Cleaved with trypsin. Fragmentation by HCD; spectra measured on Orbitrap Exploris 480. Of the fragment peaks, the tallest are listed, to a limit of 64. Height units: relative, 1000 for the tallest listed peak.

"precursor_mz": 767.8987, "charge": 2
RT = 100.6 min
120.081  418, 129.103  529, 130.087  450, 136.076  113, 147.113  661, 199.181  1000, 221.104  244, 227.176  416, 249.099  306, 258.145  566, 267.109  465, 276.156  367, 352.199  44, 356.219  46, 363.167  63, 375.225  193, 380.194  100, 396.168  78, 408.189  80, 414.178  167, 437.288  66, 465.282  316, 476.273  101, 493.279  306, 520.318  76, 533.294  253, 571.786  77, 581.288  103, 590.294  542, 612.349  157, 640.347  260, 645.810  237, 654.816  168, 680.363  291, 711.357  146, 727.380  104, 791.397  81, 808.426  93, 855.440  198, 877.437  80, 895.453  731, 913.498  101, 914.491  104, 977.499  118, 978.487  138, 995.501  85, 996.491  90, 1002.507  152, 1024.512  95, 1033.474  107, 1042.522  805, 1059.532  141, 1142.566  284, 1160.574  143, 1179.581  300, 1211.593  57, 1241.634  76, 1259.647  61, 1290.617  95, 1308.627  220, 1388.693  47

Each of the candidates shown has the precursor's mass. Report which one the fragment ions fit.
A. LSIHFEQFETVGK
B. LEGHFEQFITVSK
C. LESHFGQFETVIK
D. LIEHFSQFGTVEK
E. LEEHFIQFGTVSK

D

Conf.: 0.99
Assignments: 120.081 [immonium F]; 129.103 [y1-18]; 130.087 [y1-17]; 147.113 [y1]; 199.181 [a2]; 227.176 [b2]; 249.099 [int EH-18]; 258.145 [y2-18]; 267.109 [int EH]; 276.156 [y2]; 356.219 [b3]; 363.167 [int FSQ]; 375.225 [y3]; 380.194 [int IEH]; 396.168 [int EHF-18]; 414.178 [int EHF]; 465.282 [a4]; 476.273 [y4]; 493.279 [b4]; 533.294 [y5]; 571.786 [b10-18(2+)]; 581.288 [y10-18(2+)]; 590.294 [y10(2+)]; 612.349 [a5]; 640.347 [b5]; 645.810 [y11-18(2+)]; 654.816 [y11(2+)]; 680.363 [y6]; 711.357 [y12(2+)]; 727.380 [b6]; 791.397 [y7-17]; 808.426 [y7]; 855.440 [b7]; 877.437 [y8-18]; 895.453 [y8]; 1002.507 [b8]; 1024.512 [y9-18]; 1042.522 [y9]; 1059.532 [b9]; 1142.566 [b10-18]; 1160.574 [b10]; 1179.581 [y10]; 1241.634 [b11-18]; 1259.647 [b11]; 1290.617 [y11-18]; 1308.627 [y11]; 1388.693 [b12]